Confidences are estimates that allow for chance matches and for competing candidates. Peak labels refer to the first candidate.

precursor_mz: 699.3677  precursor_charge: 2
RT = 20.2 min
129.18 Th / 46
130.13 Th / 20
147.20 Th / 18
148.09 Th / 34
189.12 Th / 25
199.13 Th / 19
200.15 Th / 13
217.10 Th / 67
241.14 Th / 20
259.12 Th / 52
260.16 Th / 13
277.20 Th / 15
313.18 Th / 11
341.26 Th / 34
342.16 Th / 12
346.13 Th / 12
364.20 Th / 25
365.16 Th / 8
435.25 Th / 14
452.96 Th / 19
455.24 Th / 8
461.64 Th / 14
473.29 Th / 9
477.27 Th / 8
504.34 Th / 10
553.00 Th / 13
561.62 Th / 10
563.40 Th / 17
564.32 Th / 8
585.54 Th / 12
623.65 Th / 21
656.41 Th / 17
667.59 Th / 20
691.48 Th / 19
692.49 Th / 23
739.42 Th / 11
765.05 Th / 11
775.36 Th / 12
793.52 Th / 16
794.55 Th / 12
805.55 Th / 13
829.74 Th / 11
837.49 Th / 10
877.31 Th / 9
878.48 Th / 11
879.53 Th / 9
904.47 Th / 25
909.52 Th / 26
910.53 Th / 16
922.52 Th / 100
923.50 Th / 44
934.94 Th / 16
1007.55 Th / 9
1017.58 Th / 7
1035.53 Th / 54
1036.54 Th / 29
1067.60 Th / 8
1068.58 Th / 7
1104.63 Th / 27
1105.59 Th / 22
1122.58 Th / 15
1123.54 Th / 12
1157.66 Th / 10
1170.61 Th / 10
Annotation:
- 148.09: y1
- 199.13: b2
- 435.25: b4
- 563.40: b5
- 692.49: b6
- 793.52: b7
- 922.52: b8
- 1035.53: b9
- 1122.58: b10
- 259.12: y2-NH3
- 775.36: b7-H2O
- 904.47: b8-H2O
- 1017.58: b9-H2O
- 1104.63: b10-H2O
- 1007.55: a9
- 923.50: b8 13C
- 1036.54: b9 13C
- 1123.54: b10 13C
First choice: VVVHQETEISKE (0.99)
Calculated monoisotopic mass: 1396.7198 Da; Intensity explained: 41%; Backbone bonds with an ion: 9 of 11; From protein: Protein 4.1 (Epb41, B6ZHC8); Residues: 812-823; Neutral mass: 1396.721 Da; Stretches of unproven order: V3-H4

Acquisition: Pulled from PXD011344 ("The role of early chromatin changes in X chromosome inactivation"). The sample comes from Mus musculus. Experimental condition: strain: TX1072 female embryonic stem cell line or derived clone; material: embryonic stem cell nuclear extract; extract: anti-FLAG immunoprecipitation, on-bead digest. Proteolysis was carried out with trypsin. Setup: Orbitrap Fusion, HCD. Fragment tolerance: 0.5 m/z.